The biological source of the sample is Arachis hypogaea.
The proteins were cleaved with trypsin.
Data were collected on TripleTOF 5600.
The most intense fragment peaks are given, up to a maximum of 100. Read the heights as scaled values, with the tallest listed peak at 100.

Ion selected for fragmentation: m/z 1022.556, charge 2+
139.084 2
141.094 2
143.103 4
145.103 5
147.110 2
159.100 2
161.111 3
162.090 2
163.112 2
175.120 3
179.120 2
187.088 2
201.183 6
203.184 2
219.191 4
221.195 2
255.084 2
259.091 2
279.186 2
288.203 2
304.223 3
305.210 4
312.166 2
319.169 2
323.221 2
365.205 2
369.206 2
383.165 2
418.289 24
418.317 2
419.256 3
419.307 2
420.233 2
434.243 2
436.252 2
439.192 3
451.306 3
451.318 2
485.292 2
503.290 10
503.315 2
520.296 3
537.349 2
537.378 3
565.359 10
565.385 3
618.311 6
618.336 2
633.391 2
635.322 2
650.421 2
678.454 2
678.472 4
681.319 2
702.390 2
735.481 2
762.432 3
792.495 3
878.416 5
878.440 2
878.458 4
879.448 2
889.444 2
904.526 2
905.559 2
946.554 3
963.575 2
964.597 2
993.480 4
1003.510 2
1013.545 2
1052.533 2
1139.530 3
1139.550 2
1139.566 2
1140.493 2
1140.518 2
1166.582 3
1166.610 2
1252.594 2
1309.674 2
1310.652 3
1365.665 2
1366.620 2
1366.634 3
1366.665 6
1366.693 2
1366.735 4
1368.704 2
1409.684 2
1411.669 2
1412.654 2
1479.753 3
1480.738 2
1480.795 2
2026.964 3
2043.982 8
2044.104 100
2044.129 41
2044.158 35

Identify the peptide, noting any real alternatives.
(+304.21)-LFIGGLSYGVDDQSLR (confidence 99%)

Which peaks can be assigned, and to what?
175.120 y1; 288.203 y2; 305.210 cleaved tag; 418.289 b1; 485.292 y4-H2O; 503.290 y4; 537.378 a2; 565.359 b2; 618.311 y5; 678.454 b3; 735.481 b4; 792.495 b5; 889.444 y8; 905.559 b6; 1013.545 precursor-H2O^2; 1139.530 y10; 1252.594 y11; 1366.665 y13; 1479.753 y14; 2044.104 precursor

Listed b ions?
b1, b2, b3, b4, b5 and b6.

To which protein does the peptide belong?
RRM domain-containing protein (Ahy_A04g021461, A0A445DKG9), residues 38 to 53 (shared; other genes: 2).